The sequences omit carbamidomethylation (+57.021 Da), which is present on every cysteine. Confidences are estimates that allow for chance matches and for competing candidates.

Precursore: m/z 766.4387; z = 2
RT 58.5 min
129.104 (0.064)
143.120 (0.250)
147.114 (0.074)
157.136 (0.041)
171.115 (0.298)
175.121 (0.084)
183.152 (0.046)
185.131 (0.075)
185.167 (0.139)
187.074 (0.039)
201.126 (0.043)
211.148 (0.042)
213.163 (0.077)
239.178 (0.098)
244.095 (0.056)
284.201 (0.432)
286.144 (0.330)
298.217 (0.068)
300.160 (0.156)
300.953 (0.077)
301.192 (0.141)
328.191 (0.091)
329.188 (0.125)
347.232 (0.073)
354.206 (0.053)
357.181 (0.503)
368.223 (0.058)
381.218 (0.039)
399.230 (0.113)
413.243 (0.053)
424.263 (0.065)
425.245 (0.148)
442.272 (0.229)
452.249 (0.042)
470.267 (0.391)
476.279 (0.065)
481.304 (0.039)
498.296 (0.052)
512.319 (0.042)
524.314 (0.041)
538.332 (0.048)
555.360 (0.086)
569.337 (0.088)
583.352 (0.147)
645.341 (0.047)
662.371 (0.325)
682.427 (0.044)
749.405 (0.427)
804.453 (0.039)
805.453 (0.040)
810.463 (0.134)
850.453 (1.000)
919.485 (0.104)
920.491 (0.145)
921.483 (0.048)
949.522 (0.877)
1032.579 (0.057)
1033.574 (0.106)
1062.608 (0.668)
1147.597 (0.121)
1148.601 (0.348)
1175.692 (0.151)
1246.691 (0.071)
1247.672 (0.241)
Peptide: GLDALLVTSPYNLR [near certain]
Elemental formula: C69H114N18O21 | Mass error: +14.5 ppm | Matched intensity: 65% | Backbone bonds with an ion: 9 of 13 | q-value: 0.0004
Interpreted peaks: {"y1": 175.121, "y5": 662.371, "y6": 749.405, "y7": 850.453, "y8": 949.522, "y9": 1062.608, "y10": 1175.692, "b2": 171.115, "b3": 286.144, "b4": 357.181, "b5": 470.267, "b6": 583.352, "b7": 682.427, "y5-NH3": 645.341, "a2": 143.120, "a4": 329.188, "a5": 442.272, "a6": 555.360, "int AL-CO": 157.136, "int AL": 185.131, "int LV-CO": 185.167, "int DA": 187.074, "int VT": 201.126, "int LV": 213.163, "int ALL": 298.217, "int LDA": 300.160, "int LDAL": 413.243}

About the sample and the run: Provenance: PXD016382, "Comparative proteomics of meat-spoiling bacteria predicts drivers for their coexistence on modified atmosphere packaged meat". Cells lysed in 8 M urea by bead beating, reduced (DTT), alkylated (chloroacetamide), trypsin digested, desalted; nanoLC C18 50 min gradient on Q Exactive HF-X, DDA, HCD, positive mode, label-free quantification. Sample details: material: bacterial cells; medium: meat simulation medium; time: exponential growth phase. Cleaved with trypsin. Instrument and fragmentation method: Q Exactive HF-X, HCD.